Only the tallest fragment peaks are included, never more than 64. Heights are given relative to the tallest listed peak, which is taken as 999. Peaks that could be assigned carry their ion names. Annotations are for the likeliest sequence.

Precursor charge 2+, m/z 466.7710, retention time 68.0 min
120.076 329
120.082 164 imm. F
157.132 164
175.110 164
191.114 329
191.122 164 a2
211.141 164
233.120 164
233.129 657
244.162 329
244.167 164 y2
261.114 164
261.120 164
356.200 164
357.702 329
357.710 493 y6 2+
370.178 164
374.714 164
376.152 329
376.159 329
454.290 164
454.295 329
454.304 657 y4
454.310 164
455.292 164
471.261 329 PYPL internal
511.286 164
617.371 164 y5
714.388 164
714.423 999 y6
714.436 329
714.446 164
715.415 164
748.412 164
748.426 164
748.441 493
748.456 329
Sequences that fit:
  AFPYPLPK - 0.98
Modified residues: none; Formula: C48H69N9O10; Theoretical neutral mass: 931.5167 Da; Mass error: +11.5 ppm; Cleavages seen: 4 of 7; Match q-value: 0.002; Taxon: Chlamydomonas reinhardtii

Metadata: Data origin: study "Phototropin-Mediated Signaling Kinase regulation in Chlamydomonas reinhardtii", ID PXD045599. The sample was obtained from Chlamydomonas reinhardtii. Proteolytic enzyme: trypsin. The peptides were measured on TripleTOF 5600.